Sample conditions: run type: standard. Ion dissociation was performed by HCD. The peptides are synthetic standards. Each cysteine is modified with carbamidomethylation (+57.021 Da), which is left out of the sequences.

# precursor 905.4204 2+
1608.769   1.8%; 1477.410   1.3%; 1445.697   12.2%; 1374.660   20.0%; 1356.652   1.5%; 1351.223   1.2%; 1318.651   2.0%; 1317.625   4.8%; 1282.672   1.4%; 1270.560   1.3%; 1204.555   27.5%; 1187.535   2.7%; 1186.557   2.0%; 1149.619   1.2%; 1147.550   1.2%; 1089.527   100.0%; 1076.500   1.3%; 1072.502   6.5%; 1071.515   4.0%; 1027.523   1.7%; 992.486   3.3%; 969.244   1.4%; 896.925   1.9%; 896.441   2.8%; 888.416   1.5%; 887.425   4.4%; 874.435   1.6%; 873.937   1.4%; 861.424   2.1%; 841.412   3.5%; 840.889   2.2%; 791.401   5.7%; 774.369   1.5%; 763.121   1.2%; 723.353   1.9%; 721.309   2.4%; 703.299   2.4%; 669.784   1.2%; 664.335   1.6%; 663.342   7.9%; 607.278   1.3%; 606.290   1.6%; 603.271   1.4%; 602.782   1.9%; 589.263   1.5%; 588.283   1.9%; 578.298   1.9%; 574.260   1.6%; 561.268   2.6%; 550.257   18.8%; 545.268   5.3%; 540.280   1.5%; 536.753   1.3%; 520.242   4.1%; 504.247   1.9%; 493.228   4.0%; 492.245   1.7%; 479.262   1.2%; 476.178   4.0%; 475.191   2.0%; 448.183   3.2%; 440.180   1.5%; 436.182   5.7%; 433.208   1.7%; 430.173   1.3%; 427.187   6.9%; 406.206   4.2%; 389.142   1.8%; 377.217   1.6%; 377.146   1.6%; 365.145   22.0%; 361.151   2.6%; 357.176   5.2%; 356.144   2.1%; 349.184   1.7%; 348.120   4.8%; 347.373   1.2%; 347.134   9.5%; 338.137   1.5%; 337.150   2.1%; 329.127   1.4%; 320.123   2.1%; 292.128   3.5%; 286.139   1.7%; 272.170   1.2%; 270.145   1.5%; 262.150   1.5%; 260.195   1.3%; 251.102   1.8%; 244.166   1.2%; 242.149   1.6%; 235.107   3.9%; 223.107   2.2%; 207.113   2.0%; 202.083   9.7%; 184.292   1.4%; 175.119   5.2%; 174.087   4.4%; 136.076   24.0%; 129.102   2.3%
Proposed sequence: NSYAGLDPSNQIGSGSSR
Confidence: 99%
Mods: none; Chemical formula: C73H116N24O30; Theoretical neutral mass: 1808.8289 Da; Error: -1.5 ppm; Intensity explained: 79%; Order not shown by the fragments: N1-S2, G5-L6, S9-N10, G13-S14
Matched peaks: 175.12 y1; 262.15 y2; 349.18 y3; 406.21 y4; 550.26 y6; 663.34 y7; 791.40 y8; 992.49 y10; 1089.53 y11; 545.27 y11++; 1204.56 y12; 602.78 y12++; 1374.66 y14; 1445.70 y15; 723.35 y15++; 1608.77 y16; 202.08 b2; 365.15 b3; 436.18 b4; 606.29 b6; 721.31 b7; 774.37 y8-NH3; 887.43 y9-H2O; 888.42 y9-NH3; 1071.52 y11-H2O; 1072.50 y11-NH3; 536.75 y11-NH3++; 1186.56 y12-H2O; 1187.54 y12-NH3; 1356.65 y14-H2O; 347.13 b3-H2O; 348.12 b3-NH3; 475.19 b5-H2O; 476.18 b5-NH3; 588.28 b6-H2O; 589.26 b6-NH3; 703.30 b7-H2O; 174.09 a2; 337.15 a3; 207.11 internal-YA-CO; 223.11 internal-SY-CO; 235.11 internal-YA; 242.15 internal-QI; 251.10 internal-SY; 286.14 internal-GLD; 292.13 internal-YAG; 357.18 internal-AGLD; 540.28 internal-PSNQI; 136.08 imm(Y)